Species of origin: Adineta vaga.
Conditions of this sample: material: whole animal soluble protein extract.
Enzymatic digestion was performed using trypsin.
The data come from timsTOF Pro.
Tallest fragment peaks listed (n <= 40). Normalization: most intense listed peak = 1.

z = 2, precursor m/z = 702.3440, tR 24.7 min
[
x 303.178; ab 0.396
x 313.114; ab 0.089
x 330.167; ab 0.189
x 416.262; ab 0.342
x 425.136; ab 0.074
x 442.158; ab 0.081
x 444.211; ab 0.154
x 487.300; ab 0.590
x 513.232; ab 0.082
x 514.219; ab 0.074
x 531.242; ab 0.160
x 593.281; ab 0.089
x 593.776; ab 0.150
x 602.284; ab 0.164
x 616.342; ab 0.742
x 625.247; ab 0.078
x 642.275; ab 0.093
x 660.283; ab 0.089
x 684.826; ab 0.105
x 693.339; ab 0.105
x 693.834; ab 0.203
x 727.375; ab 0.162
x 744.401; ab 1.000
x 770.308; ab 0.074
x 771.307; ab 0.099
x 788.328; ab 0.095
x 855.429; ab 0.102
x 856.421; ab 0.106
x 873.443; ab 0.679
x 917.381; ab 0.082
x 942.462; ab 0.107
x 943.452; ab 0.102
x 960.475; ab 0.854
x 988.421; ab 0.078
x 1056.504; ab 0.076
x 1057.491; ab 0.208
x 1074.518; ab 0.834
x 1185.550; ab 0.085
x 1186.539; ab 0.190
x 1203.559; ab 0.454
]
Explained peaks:
| m/z | ion |
|---|---|
| 303.178 | y2 |
| 416.262 | y3 |
| 487.300 | y4 |
| 616.342 | y5 |
| 744.401 | y6 |
| 873.443 | y7 |
| 960.475 | y8 |
| 1074.518 | y9 |
| 1203.559 | y10 |
| 602.284 | y10^2 |
| 330.167 | b3 |
| 444.211 | b4 |
| 531.242 | b5 |
| 660.283 | b6 |
| 917.381 | b8 |
| 988.421 | b9 |
| 727.375 | y6-NH3 |
| 855.429 | y7-H2O |
| 856.421 | y7-NH3 |
| 942.462 | y8-H2O |
| 943.452 | y8-NH3 |
| 1056.504 | y9-H2O |
| 1057.491 | y9-NH3 |
| 1185.550 | y10-H2O |
| 1186.539 | y10-NH3 |
| 593.281 | y10-H2O^2 |
| 593.776 | y10-NH3^2 |
| 513.232 | b5-H2O |
| 514.219 | b5-NH3 |
| 642.275 | b6-H2O |
| 693.339 | p-H2O^2 |
| 693.834 | p-NH3^2 |
Best candidate: SLENSEQEAIQR (99%)
Modifications: none; Formula: C56H94N18O24; Mass error: +3.3 ppm; Order not fixed by the main ion series: S1-L2, Q11-R12